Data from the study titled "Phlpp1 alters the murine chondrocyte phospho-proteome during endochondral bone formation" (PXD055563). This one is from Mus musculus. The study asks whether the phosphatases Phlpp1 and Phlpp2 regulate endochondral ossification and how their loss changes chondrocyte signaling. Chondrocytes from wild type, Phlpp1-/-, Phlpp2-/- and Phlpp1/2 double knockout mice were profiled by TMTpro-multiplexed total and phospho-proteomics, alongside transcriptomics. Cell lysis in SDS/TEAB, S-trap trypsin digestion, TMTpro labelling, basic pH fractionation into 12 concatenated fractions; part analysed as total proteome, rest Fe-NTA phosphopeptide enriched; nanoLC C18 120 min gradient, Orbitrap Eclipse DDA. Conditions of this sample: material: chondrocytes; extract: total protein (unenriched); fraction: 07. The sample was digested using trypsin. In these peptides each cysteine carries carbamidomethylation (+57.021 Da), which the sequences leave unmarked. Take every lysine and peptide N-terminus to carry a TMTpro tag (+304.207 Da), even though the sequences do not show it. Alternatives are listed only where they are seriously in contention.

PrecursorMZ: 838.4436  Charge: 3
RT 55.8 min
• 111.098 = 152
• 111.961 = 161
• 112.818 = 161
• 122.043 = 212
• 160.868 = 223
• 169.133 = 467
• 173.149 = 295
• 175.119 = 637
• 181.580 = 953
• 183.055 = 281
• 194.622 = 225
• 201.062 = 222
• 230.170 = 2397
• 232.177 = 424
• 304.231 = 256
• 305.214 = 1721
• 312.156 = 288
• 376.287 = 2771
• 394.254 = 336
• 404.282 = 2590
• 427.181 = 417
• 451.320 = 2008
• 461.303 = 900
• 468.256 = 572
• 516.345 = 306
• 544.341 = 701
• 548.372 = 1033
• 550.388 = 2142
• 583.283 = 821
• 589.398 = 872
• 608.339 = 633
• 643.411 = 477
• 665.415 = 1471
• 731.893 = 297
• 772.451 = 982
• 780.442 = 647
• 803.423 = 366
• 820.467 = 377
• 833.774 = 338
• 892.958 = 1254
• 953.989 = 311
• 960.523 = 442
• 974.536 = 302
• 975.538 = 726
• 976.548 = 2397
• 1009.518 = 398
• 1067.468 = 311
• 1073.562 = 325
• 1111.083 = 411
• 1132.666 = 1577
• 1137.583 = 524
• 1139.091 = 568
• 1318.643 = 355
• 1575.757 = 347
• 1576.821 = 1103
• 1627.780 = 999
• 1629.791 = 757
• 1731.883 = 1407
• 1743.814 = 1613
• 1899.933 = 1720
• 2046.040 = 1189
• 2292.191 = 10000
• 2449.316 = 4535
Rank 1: VGM[+15.9949]VETNSQDRPVDDVK 99%
PTMs: oxidation on M3; Theoretical neutral mass: 2512.3088 Da; Precursor error: +0.0 ppm; Intensity explained: 38%; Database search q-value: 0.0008; Protein match: Peptidyl-prolyl cis-trans isomerase-like 1 (Ppil1, Q9D0W5); Protein positions: 142-158; Residues the ladder does not order: V4-T6, S8-D10, R11-V13
Matched peaks: y1+ 451.320, y2+ 550.388, y3+ 665.415, y4+ 780.442, y7+ 1132.666, y10++ 731.893, y11+ 1576.821, b1+ 404.282, b2+ 461.303, b3+ 608.339, y16-CH4SO+ 2046.040, b3-CH4SO+ 544.341, b4-CH4SO+ 643.411, b5-CH4SO+ 772.451, b15-CH4SO+ 1899.933, a1+ 376.287, internal PVD 312.156, internal PVDD 427.181, internal DRPV 468.256, whole tag 305.214